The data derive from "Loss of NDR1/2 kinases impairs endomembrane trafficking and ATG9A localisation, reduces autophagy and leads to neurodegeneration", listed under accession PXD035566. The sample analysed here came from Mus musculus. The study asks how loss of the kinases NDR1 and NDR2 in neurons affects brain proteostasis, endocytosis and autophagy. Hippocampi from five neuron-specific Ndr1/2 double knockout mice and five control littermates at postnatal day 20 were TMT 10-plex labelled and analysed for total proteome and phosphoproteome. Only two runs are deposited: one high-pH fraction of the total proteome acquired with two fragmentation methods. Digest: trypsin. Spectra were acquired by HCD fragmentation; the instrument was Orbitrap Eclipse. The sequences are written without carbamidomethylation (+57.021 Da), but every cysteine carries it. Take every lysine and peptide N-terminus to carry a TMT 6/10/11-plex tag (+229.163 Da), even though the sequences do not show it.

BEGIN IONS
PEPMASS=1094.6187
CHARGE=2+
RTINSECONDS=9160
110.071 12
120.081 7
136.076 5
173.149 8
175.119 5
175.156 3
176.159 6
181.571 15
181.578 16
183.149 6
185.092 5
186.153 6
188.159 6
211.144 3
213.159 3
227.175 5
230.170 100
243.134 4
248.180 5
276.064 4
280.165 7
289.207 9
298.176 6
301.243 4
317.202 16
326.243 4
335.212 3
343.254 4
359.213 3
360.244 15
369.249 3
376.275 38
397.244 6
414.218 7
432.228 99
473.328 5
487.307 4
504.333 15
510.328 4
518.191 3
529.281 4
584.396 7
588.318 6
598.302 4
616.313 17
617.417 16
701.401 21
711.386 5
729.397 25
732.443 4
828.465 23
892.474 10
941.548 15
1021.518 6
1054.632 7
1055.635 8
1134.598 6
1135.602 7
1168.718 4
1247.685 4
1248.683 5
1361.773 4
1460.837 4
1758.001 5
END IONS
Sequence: SDPSIVLLLQ(+0.98)CDIQK - firm, 99%
Formula: C91[13C]8H168N20[15N]2O30S; Explained intensity: 76%; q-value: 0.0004; Source protein: Visinin-like protein 1 (Vsnl1, P62761); Position in protein: 177-191; Species: Mus musculus; Precursor neutral mass: 2187.223 Da; Order not fixed by the main ion series: none
Marked peaks:
376.275 y1
504.333 y2
617.417 y3
732.443 y4
892.474 y5
1021.518 y6
1134.598 y7
1247.685 y8
317.202 b1
432.228 b2
529.281 b3
616.313 b4
729.397 b5
828.465 b6
941.548 b7
1054.632 b8
487.307 y2-NH3
414.218 b2-H2O
598.302 b4-H2O
711.386 b5-H2O
289.207 a1
588.318 a4
701.401 a5
185.092 int. PS
213.159 int. IV
227.175 int. LL
243.134 int. LQ(+0.98)
276.064 int. CD
280.165 int. PSI-H2O
298.176 int. PSI
326.243 int. IVL
397.244 int. PSIV
510.328 int. PSIVL
518.191 int. LQ(+0.98)CD
230.170 whole tag
1055.635 b8 isotope
1135.602 y7 isotope
1248.683 y8 isotope